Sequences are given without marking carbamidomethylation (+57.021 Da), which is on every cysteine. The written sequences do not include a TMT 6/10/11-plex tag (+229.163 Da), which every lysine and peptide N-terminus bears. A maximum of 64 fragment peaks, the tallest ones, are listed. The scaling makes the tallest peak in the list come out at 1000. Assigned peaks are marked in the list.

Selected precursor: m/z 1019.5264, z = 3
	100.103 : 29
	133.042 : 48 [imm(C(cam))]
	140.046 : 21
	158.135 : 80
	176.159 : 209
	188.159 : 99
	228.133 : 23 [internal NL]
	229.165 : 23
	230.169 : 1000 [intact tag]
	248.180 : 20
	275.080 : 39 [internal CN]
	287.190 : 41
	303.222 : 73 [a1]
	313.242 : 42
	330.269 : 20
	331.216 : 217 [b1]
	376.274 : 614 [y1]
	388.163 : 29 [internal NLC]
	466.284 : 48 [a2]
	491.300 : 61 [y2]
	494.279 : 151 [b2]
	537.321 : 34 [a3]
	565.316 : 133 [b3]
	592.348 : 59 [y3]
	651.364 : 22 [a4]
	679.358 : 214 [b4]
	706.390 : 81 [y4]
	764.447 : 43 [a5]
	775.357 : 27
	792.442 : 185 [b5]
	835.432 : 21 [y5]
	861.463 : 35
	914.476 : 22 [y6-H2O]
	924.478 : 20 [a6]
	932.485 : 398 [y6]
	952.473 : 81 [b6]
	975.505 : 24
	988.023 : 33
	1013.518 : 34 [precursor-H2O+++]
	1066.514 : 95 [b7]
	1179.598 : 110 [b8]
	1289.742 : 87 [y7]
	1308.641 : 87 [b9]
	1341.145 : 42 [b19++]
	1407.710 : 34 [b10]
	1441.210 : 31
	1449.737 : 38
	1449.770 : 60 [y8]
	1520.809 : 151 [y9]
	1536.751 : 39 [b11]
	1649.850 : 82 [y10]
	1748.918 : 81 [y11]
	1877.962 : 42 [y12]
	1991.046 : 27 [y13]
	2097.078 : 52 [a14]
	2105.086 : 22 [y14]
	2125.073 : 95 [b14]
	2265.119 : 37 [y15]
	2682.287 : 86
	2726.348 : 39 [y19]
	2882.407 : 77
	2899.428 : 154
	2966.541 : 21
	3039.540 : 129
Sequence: TYANLCNLEVEACKPENTDK (99%)
PTMs: only the fixed ones
Chemical formula: C122[13C]12H217N30[15N]3O43S2
Calculated monoisotopic mass: 3055.5563 Da
Matched intensity: 80%
Measured neutral mass: 3055.557 Da

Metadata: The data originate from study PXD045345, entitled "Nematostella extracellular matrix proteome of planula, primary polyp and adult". Sampled organism(s): Nematostella vectensis. Experimental condition: material: decellularized mesoglea (extracellular matrix). The enzyme used for digestion was trypsin. Instrument of acquisition: Q Exactive.